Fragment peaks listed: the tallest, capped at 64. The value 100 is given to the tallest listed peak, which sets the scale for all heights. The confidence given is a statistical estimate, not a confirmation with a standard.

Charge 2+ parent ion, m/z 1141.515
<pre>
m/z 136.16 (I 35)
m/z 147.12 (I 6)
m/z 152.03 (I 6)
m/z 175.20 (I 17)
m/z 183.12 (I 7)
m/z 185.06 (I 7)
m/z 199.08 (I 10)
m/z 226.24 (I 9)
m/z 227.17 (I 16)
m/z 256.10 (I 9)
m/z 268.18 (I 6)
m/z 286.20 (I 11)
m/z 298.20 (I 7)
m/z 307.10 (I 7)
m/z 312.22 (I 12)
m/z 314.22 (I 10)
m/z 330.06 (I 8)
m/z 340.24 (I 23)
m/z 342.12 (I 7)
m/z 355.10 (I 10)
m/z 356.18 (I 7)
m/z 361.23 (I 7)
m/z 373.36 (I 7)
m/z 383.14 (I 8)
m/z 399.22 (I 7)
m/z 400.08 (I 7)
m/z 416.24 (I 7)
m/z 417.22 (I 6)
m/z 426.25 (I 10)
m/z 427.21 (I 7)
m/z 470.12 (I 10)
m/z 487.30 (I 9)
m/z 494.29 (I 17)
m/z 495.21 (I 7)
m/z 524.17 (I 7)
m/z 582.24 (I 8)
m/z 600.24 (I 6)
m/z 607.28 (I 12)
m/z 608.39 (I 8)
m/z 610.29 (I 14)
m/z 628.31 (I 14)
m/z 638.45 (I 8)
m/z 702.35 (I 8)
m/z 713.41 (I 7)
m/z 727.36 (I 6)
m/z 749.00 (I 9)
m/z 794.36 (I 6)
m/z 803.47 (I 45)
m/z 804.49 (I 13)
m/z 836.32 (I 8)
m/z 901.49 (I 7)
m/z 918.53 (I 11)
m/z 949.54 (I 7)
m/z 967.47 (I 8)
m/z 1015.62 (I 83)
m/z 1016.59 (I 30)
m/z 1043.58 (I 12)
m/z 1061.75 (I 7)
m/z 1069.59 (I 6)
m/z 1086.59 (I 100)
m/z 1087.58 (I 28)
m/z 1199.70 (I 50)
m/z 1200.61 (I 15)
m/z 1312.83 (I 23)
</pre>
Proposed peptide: GTDSTS[Phospho]DPELIAPDTSQALQR
How sure: low
Also possible: GTDST[Phospho]SDPELIAPDTSQALQR [very low]; GTDS[Phospho]TSDPELIAPDTSQALQR [very low]; GT[Phospho]DSTSDPELIAPDTSQALQR [very low]
Same sequence; the site is what is uncertain.
Species: Mus musculus
Neutral mass: 2281.015 Da
Matched peaks for the leading candidate: 175.20 is y(1) | 256.10 is b(3)-H2O | 286.20 is y(2)-NH3 | 361.23 is b(4) | 399.22 is y(3)-NH3 | 416.24 is y(3) | 487.30 is y(4) | 702.35 is y(6) | 803.47 is y(7) | 804.49 is y(7) 13C | 901.49 is y(8)-NH3 | 918.53 is y(8) | 1015.62 is y(9) | 1016.59 is y(9) 13C | 1069.59 is y(10)-NH3 | 1086.59 is y(10) | 1087.58 is y(10) 13C | 1199.70 is y(11) | 1200.61 is y(11) 13C | 1312.83 is y(12)

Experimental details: The origin of the sample is Mus musculus. The peptides were measured on Orbitrap Fusion Lumos. Expect fragment mass errors of up to 0.5 m/z.